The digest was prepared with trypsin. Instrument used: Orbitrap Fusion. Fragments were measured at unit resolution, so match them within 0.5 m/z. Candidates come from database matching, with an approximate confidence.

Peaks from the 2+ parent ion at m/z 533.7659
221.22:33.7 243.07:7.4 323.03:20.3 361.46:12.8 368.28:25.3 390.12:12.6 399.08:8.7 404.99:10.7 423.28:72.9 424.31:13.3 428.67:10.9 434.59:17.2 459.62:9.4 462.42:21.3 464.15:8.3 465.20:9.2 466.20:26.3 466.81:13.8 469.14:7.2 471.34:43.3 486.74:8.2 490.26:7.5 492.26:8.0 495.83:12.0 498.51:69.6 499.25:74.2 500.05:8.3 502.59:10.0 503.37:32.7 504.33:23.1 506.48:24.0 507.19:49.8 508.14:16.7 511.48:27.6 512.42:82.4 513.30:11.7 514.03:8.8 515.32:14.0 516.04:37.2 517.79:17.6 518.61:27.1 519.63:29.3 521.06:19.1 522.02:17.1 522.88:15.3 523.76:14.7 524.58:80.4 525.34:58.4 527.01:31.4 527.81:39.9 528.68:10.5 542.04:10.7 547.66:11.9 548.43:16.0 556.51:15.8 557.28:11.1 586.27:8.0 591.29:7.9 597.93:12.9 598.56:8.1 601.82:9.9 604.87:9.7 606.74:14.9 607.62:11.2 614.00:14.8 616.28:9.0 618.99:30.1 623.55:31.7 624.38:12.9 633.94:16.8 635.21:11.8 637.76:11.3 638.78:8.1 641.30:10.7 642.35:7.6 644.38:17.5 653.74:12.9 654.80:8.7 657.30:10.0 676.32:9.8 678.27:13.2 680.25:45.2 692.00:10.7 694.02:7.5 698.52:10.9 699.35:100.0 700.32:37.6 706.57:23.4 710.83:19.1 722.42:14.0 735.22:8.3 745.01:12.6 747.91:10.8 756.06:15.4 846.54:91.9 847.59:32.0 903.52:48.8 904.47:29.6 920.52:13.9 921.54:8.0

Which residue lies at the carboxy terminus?
Lysine, symbol K.

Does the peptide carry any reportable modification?
No, there is none to report.

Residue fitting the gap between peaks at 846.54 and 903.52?
The gap is 56.98, which matches glycine (G), residue mass 57.02.

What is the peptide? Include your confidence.
YGFYIFEK
Confidence: 0.98

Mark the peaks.
423.28	y3
699.35	y5
846.54	y6
903.52	y7
221.22	b2
368.28	b3
644.38	b5
920.52	b7
524.58	p-H2O 2+
424.31	y3 13C
700.32	y5 13C
847.59	y6 13C
904.47	y7 13C
921.54	b7 13C

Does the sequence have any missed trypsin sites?
None were missed.

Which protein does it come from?
Carbamoyl-phosphate synthase large subunit (B2M23_10800, A0AAC9QUL6), residues 361 to 368; number of other genes with the same peptide: 2.